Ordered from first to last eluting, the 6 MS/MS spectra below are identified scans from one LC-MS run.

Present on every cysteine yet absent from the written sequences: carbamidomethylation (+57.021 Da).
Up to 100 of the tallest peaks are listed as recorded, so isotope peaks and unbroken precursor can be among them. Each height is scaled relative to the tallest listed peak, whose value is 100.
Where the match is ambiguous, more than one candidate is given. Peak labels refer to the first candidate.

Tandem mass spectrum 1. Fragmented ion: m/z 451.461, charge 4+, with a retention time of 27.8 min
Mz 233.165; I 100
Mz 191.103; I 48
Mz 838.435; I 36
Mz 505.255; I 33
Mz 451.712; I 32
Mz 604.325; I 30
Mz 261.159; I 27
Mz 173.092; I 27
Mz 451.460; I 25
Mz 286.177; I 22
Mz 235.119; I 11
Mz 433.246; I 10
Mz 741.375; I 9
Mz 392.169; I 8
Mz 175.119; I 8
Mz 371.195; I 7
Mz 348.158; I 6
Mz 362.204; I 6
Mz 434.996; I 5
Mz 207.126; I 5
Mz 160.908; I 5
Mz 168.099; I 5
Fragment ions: 175.119 [y1], 392.169 [y3], 505.255 [y4], 604.325 [y5], 741.375 [y6], 371.195 [y6^2+], 838.435 [y7], 451.460 [prec^4+], 451.712 [prec^4+ iso1]
Candidate: AGSFHASFCPHVLGCR
Confidence: probable
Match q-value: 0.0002
Source protein: Laminin subunit alpha-3 (LAMA3, Q16787)

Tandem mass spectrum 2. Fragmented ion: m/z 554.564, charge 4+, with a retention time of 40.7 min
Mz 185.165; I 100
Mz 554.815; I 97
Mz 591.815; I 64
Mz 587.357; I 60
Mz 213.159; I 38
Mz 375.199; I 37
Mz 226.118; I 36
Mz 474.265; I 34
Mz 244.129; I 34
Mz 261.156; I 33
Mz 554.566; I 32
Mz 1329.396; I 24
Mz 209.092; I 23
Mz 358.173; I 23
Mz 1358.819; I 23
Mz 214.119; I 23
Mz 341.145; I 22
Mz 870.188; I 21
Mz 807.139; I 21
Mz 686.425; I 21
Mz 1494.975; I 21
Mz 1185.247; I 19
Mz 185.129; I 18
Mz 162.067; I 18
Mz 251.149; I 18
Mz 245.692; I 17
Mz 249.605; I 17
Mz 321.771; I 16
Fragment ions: 261.156 [y2], 375.199 [y3], 474.265 [y4], 587.357 [y5], 686.425 [y6], 244.129 [b2], 591.815 [b10^2+], 358.173 [y3-17], 226.118 [b2-18], 341.145 [b3-18], 185.129 [internal-AL], 185.165 [internal-LV-28], 213.159 [internal-LV], 214.119 [internal-VN], 251.149 [internal-HL]
Candidate: KDDFKGLQHLYALVLVNNK
Confidence: probable
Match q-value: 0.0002
Source protein: Biglycan (BGN, P21810)

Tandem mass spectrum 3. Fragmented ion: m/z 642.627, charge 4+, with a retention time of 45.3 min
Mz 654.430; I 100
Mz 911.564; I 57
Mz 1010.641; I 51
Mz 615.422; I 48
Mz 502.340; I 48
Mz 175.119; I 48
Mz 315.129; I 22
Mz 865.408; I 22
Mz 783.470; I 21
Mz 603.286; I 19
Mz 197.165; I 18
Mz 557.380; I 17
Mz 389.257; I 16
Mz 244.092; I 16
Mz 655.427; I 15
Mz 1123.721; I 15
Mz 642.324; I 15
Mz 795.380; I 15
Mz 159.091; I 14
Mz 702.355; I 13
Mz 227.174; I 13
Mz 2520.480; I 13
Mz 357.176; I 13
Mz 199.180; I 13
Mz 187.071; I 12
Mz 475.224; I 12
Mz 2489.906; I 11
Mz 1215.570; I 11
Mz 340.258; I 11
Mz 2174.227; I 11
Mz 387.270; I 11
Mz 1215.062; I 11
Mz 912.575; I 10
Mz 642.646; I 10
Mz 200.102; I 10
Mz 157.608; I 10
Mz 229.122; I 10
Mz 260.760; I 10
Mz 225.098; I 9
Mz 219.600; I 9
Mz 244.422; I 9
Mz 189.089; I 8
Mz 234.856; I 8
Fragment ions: 175.119 [y1], 387.270 [y3], 557.380 [y5], 654.430 [y6], 783.470 [y7], 911.564 [y8], 1010.641 [y9], 1123.721 [y10], 389.257 [b3], 502.340 [b4], 615.422 [b5], 187.071 [internal-GE], 199.180 [internal-LI-28], 200.102 [internal-AQ], 227.174 [internal-LI], 244.092 [internal-QD], 315.129 [internal-AQD], 340.258 [internal-LIL], 357.176 [internal-QDI], 655.427 [y6 iso1], 912.575 [y8 iso1]
Candidate: KFLILITDGEAQDIVKEPAVVLR
Confidence: confident
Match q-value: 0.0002
Source protein: Collagen alpha-6(VI) chain (COL6A6, A6NMZ7)

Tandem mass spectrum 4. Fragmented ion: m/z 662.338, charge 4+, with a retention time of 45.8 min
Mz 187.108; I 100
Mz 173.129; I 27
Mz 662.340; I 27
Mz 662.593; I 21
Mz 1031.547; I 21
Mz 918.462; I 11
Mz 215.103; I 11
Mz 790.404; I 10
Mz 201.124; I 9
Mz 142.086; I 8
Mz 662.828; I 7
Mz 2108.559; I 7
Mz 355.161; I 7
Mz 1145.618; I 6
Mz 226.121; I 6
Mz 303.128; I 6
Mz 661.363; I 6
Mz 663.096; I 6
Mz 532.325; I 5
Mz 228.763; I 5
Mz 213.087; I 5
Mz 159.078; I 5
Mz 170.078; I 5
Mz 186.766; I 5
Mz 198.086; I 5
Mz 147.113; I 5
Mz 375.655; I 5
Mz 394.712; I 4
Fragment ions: 147.113 [y1], 532.325 [y4], 790.404 [y6], 918.462 [y7], 1031.547 [y8], 215.103 [b2], 355.161 [b4-18], 187.108 [a2], 662.340 [prec^4+], 159.078 [internal-AS], 173.129 [internal-SL-28], 201.124 [internal-SL], 303.128 [internal-SSQ], 662.593 [prec^4+ iso1]
Candidate: DVASLSSQLQDTQELLQEETRQK
Confidence: probable
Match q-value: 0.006
Source protein: Myosin-11 (MYH11, P35749)

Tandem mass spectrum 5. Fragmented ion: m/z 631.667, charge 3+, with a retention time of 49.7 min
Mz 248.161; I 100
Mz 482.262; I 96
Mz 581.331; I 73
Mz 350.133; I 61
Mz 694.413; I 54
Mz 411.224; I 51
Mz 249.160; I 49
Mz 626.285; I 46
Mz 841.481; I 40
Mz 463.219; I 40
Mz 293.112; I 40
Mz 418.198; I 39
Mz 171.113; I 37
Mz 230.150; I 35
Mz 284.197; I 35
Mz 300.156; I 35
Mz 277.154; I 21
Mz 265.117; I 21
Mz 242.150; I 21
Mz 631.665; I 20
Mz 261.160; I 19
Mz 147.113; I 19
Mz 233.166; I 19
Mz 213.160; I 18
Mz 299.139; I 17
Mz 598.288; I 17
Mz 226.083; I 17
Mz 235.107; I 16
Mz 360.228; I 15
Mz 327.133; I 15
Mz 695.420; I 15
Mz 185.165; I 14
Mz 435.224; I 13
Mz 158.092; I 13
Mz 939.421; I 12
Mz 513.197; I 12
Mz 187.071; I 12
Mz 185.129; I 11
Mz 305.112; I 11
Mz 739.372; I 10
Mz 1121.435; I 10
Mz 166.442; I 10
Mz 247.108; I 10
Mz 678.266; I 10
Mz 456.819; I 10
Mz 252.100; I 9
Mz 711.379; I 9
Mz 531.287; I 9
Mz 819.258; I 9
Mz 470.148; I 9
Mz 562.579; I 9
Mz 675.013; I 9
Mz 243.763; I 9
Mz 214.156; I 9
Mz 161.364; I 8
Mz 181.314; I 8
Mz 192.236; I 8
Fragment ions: 147.113 [y1], 248.161 [y2], 411.224 [y3], 482.262 [y4], 581.331 [y5], 694.413 [y6], 841.481 [y7], 171.113 [b2], 300.156 [b3], 463.219 [b4], 626.285 [b5], 739.372 [b6], 230.150 [y2-18], 435.224 [a4], 598.288 [a5], 631.665 [prec^3+], 185.165 [internal-LV-28], 187.071 [internal-GE], 213.160 [internal-LV], 214.156 [internal-LQ-28], 233.166 [internal-FL-28], 235.107 [internal-AY], 242.150 [internal-LQ], 247.108 [internal-YT-18], 249.160 [internal-YL-28], 261.160 [internal-FL], 265.117 [internal-YT], 277.154 [internal-YL], 284.197 [internal-LVA], 293.112 [internal-EY], 299.139 [internal-YY-28], 327.133 [internal-YY], 350.133 [internal-GEY], 360.228 [internal-FLV], 513.197 [internal-GEYY], 695.420 [y6 iso1]
Candidate: LGEYYLQNAFLVAYTK
Confidence: confident
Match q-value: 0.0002
Source protein: Alpha-fetoprotein (AFP, P02771)

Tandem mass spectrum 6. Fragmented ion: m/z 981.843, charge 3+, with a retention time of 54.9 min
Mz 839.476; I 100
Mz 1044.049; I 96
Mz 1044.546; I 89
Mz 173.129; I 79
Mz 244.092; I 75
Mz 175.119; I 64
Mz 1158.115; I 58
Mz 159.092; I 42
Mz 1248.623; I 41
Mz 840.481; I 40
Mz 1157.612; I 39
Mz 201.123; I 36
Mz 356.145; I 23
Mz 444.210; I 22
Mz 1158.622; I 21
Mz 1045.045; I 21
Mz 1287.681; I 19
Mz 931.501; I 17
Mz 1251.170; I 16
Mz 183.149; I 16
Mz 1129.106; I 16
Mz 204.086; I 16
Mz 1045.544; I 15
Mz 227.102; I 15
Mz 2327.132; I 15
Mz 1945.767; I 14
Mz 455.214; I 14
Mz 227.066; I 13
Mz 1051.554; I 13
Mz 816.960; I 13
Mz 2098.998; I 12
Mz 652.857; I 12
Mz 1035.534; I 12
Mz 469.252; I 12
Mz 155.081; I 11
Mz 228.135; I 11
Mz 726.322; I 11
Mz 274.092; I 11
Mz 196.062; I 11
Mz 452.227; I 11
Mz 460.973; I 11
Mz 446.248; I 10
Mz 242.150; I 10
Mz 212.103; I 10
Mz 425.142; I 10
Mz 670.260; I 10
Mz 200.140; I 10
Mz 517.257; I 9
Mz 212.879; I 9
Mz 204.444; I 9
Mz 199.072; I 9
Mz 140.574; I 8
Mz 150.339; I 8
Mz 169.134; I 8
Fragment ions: 175.119 [y1], 469.252 [y3], 839.476 [y7], 1051.554 [y9], 652.857 [y11^2+], 1044.049 [y19^2+], 1129.106 [y21^2+], 1157.612 [y22^2+], 201.123 [b2], 444.210 [b4], 452.227 [y3-17], 1287.681 [y11-17], 1035.534 [y19-17^2+], 726.322 [b7-18], 173.129 [a2], 227.102 [internal-PE], 228.135 [internal-GGI], 242.150 [internal-LQ], 244.092 [internal-QD], 356.145 [internal-PEE], 455.214 [internal-PEEV], 159.092 [Imm-W], 840.481 [y7 iso1], 1044.546 [y19^2+ iso1], 1045.045 [y19^2+ iso2], 1045.544 [y19^2+ iso3], 1158.115 [y22^2+ iso1], 1158.622 [y22^2+ iso2]
Candidate: SLQDWGGIPEEVSGALPRPDGSIIFFR
Confidence: probable
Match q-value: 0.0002
Source protein: Matrix metalloproteinase-28 (MMP28, Q9H239)

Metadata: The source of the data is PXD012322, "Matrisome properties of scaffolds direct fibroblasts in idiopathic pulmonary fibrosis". The sample was sourced from Homo sapiens. Sample conditions: clinical group: healthy. The sample was digested using trypsin. MS/MS on Q Exactive, fragmentation by HCD.